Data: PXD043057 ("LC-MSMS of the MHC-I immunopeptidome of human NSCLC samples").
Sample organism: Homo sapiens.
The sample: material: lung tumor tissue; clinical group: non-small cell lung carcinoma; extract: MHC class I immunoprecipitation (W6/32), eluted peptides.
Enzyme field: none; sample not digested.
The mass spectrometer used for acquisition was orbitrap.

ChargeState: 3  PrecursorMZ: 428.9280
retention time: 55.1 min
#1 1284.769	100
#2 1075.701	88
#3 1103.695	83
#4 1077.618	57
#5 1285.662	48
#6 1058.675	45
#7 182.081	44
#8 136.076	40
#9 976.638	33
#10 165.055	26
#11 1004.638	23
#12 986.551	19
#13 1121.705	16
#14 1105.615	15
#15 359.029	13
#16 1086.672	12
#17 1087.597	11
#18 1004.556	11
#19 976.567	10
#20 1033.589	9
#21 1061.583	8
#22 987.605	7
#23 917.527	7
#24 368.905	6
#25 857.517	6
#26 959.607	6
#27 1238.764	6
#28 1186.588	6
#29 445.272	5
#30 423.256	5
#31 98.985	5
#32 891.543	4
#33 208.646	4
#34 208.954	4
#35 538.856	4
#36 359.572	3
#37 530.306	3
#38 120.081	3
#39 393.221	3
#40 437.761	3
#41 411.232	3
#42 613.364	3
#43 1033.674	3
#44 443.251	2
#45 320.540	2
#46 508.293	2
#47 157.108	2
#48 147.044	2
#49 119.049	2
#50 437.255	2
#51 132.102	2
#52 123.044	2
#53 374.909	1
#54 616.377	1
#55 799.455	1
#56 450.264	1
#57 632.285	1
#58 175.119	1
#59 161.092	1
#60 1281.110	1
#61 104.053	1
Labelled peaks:
182.081: y1
157.108: b2(2+)
616.377: b4
891.543: b6
1103.695: b8
443.251: b3-17
437.761: b6-17(2+)
987.605: b7-17
1086.672: b8-17
1075.701: a8
423.256: prec-17(3+)
1284.769: prec
120.081: imm. F
136.076: imm. Y
Possible sequences:
#1 RRFRKFLVY, 99%
Formula: C62H97N19O11
Calculated monoisotopic mass: 1283.7615 Da
Precursor mass error: +0.5 ppm
Matched intensity: 47%
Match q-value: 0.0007
Precursor neutral mass: 1283.762 Da
Stretches of unproven order: F3-R4, K5-F6, L7-V8